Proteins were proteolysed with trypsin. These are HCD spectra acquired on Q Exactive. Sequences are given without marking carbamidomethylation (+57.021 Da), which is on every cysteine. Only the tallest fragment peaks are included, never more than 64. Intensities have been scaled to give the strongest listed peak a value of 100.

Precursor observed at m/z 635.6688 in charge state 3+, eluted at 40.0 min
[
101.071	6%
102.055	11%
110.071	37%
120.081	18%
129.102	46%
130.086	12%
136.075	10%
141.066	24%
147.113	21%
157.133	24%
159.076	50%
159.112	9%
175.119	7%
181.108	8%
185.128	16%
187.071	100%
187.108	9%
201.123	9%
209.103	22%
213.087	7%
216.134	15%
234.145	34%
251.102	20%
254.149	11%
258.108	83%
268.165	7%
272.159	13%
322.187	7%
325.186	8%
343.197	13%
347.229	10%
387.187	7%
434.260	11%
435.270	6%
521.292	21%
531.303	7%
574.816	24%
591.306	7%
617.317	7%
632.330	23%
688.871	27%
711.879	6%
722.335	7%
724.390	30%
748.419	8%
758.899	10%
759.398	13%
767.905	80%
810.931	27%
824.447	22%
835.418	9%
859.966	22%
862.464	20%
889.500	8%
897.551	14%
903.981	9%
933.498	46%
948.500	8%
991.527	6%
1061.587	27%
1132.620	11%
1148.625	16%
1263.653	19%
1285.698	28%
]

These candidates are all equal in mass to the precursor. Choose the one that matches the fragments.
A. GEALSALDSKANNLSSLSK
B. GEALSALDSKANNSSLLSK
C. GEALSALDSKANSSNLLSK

Select A (GEALSALDSKANNLSSLSK). The b and y ions that match come to 21 for A, 19 for B and 19 for C.

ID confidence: very high, 99%
Annotated peaks: 147.113 y1 +K, 234.145 y2 +S, 347.229 y3 +L, 434.260 y4 +S, 521.292 y5 +S, 748.419 y7 +NL, 862.464 y8 +N, 933.498 y9 +A, 1061.587 y10 +K, 531.303 y10++, 1148.625 y11 +S, 574.816 y11++, 1263.653 y12 +D, 632.330 y12++, 688.871 y13++ +L, 724.390 y14++ +A, 767.905 y15++ +S, 824.447 y16++ +L, 859.966 y17++ +A, 187.071 b2 +GE, 258.108 b3 +A, 129.102 y1-H2O, 130.086 y1-NH3, 216.134 y2-H2O, 758.899 y15-H2O++, 759.398 y15-NH3++, 159.076 a2, 157.133 int(AL-CO), 185.128 int(AL), 201.123 int(LS), 254.149 int(ALS-H2O), 272.159 int(ALS), 343.197 int(ALSA), 387.187 int(SALD), 102.055 immonium E